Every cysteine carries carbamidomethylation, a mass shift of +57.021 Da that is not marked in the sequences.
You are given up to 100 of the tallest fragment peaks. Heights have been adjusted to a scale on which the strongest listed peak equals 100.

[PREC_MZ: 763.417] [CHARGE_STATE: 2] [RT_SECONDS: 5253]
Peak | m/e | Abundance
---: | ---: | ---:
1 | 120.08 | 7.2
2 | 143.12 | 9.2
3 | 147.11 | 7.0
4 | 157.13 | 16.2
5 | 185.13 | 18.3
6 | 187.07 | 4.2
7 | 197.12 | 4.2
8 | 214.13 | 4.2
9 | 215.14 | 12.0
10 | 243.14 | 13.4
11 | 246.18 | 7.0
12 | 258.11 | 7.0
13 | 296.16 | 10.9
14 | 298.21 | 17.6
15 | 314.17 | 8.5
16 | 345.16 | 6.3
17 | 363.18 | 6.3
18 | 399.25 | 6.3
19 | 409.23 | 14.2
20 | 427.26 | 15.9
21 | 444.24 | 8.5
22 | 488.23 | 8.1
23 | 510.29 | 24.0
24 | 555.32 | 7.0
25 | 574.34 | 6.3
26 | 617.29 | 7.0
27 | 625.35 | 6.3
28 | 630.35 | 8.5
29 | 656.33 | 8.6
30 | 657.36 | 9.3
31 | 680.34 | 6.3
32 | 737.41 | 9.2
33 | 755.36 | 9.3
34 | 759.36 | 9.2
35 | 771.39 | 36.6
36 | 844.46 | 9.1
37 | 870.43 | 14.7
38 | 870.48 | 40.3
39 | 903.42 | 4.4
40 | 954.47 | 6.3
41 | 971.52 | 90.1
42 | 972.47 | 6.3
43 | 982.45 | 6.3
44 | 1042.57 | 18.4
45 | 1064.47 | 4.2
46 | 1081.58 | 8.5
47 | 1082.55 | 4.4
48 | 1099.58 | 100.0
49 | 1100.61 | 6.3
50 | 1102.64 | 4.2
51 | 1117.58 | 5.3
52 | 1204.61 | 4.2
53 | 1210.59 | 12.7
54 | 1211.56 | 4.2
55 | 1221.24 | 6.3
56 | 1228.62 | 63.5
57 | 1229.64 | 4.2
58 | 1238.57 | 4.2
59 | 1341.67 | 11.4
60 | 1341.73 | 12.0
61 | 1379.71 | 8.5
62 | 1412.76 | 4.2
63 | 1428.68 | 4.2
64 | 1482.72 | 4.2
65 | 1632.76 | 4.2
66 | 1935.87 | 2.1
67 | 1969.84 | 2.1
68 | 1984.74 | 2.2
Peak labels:
immonium F: 120.08
y(1): 147.11
a(2): 157.13
b(2): 185.13
y(2): 246.18
internal-ALE-H2O: 296.16
b(3): 298.21
internal-ALE: 314.17
b(4): 427.26
y(4): 510.29
b(6): 555.32
y(5): 657.36
b(8)-H2O: 737.41
y(6): 771.39
y(7): 870.48
y(8)-NH3: 954.47
y(8): 971.52
y(9): 1042.57
y(10)-H2O: 1081.58
y(10)-NH3: 1082.55
y(10): 1099.58
b(11): 1117.58
y(11)-H2O: 1210.59
y(11): 1228.62
y(12): 1341.73
b(13): 1379.71
y(13): 1412.76
Plausible peptides: {"LALEGATVNFTYVK": "near certain"}
Modifications: none | Chemical formula: C71H112N16O21 | Explained intensity: 67% | Bonds covered: 13 of 13 | Neutral mass: 1524.819 Da | Residues whose order the peaks leave open: none

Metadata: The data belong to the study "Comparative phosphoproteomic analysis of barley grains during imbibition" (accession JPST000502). The study asks how after-ripening, which reduces grain dormancy, changes phosphosignaling in barley embryos during water imbibition. Freshly harvested and after-ripened half-grains were imbibed for 0, 1, 3 and 10 h, and the phosphoproteomes of the dissected embryos were compared. Conditions of this sample: organism: Hordeum vulgare; strain: Golden Promise; material: embryo; extract: phosphopeptide enrichment (HAMMOC, titania). The protein sample was treated with trypsin for digestion. Tandem mass spectra were obtained on TripleTOF 5600.